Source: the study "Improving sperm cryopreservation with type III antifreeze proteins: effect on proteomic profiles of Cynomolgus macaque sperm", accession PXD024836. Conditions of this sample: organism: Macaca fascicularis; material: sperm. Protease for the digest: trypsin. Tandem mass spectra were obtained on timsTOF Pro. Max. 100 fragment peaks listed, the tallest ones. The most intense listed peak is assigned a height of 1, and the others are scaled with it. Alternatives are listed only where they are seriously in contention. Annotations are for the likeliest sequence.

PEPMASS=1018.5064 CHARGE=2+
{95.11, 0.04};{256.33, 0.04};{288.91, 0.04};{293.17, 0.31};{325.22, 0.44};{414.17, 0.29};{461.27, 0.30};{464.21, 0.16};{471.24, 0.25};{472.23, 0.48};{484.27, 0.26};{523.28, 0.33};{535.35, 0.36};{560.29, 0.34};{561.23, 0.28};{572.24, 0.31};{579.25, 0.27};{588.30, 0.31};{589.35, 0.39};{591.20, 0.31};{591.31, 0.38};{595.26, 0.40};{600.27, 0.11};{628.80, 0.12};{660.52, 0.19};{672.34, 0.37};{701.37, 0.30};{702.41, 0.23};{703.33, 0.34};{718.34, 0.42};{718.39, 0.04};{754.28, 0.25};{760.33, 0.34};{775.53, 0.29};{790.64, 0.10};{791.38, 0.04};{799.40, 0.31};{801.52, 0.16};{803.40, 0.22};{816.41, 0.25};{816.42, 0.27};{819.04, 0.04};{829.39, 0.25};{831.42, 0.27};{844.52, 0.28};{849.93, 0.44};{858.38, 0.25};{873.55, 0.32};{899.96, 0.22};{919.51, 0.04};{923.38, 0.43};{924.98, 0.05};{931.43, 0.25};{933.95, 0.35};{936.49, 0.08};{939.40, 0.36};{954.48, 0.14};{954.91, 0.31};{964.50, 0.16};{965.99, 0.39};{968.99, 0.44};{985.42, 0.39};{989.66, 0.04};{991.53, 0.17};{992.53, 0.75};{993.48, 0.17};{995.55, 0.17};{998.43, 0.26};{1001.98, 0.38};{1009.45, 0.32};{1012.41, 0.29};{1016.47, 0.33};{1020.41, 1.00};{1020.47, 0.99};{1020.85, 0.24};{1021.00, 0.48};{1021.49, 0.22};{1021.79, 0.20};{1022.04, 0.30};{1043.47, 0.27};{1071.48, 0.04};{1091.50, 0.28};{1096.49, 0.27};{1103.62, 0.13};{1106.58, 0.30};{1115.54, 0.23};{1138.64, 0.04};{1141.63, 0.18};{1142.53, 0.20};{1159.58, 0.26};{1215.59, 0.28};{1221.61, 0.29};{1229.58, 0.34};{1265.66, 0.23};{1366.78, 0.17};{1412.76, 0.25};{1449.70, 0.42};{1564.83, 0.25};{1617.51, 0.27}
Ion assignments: nothing assigned
Proposed peptide: unassigned
Measured neutral mass: 2034.998 Da